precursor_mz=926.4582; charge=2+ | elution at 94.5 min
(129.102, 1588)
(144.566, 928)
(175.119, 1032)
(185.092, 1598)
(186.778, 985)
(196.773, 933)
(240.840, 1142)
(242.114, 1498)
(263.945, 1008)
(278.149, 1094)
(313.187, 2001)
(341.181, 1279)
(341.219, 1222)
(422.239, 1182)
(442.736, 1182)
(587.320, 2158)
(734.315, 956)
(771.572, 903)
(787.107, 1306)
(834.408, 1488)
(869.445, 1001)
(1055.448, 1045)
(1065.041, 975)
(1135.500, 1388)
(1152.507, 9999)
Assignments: y10 at 1055.448; y11 +P at 1152.507; y16^2 at 834.408; b2 +SP at 185.092; b3 +G at 242.114; b4 +V at 341.181; b6 +VF at 587.320; y1-H2O at 129.102; y11-NH3 at 1135.500; b5-H2O at 422.239; a4 at 313.187
Leading candidate: SPGVVFLPGYGSNMNGQK
ID confidence: 0.90
PTMs: none | Calculated monoisotopic mass: 1850.8985 Da | Error: +1.8 ppm | Bond coverage: 6 of 17 | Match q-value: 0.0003 | Order not shown by the fragments: S1-P2, V5-F6, G9-K18

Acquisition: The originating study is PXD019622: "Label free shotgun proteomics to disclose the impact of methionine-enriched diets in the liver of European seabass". The sample under study is from Dicentrarchus labrax. Sample conditions: material: liver; time: 85 days of feeding. Digestion was done with trypsin. Instrument of acquisition: Q Exactive.